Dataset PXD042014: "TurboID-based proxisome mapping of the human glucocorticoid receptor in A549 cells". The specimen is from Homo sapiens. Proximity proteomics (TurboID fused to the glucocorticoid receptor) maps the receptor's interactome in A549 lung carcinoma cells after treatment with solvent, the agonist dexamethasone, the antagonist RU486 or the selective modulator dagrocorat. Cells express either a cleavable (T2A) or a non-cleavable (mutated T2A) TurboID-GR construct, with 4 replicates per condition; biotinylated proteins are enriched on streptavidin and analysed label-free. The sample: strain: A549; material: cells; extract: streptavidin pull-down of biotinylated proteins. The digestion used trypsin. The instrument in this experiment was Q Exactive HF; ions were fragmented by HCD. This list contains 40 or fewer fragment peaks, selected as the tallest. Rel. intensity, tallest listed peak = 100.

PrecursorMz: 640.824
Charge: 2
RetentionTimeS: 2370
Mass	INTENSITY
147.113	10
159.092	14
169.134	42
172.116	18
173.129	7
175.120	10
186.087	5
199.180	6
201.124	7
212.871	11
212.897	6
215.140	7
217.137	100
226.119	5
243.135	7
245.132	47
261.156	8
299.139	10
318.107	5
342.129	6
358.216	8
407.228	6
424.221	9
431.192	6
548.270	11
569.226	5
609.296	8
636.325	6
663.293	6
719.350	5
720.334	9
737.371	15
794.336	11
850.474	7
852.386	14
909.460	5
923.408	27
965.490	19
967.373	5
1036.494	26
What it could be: {"MLLADQGQSW[Trp->Kynurenin]K": "highly likely, 90%"}
Modified residues: oxidation to kynurenine on W10
Chemical formula: C55H89N15O18S
Monoisotopic mass: 1279.6231 Da
Matched intensity: 55%
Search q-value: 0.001
Order not fixed by the main ion series: M1-L2, G7-Q8, S9-W10
Fragment ions:
mz,ion
147.113,y1
424.221,y3
609.296,y5
737.371,y6
852.386,y7
923.408,y8
1036.494,y9
245.132,b2
358.216,b3
719.350,y6-H2O
720.334,y6-NH3
217.137,a2
186.087,int(QG)
159.092,imm. W